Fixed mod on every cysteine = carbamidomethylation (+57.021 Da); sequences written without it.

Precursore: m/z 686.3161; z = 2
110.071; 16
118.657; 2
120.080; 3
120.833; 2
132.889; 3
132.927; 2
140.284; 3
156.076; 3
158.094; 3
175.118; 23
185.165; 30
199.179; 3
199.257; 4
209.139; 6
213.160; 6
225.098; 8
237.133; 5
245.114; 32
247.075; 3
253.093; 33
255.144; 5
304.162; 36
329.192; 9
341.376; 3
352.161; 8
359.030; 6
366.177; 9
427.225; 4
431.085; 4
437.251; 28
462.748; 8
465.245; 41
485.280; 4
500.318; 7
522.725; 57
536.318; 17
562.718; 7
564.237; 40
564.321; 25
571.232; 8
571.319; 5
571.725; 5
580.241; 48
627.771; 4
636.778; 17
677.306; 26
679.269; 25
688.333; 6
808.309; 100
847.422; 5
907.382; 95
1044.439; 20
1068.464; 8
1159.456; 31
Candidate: VLDHVEDMEER (99%)
Mods: none
Chemical formula: C56H90N16O22S
Monoisotopic mass: 1370.6136 Da
Cleavages seen: 9 of 10
Taxon: Homo sapiens
Precursor neutral mass: 1370.618 Da
Residues whose order the peaks leave open: M8-E9
Ions assigned: y6 (808.309) | y7 (907.382) | y8^2 (522.725) | y9^2 (580.241) | b4 (465.245) | y4 (564.237) | y2 (304.162) | internal-DH (253.093) | y9 (1159.456) | a2 (185.165) | a4 (437.251) | precursor-H2O^2 (677.306) | b5 (564.321) | y5 (679.269) | y1 (175.118) | y8 (1044.439) | a5 (536.318) | y10^2 (636.778) | imm. H (110.071) | internal-LDH (366.177) | b9 (1068.464) | y9-H2O^2 (571.232) | internal-DHV (352.161) | internal-DH-CO (225.098) | b2 (213.160) | internal-HV-CO (209.139) | internal-HV (237.133) | y9-NH3^2 (571.725) | y10-H2O^2 (627.771) | internal-DM (247.075) | y1-NH3 (158.094)

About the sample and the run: The biological source of the sample is Homo sapiens. Fragmented using HCD.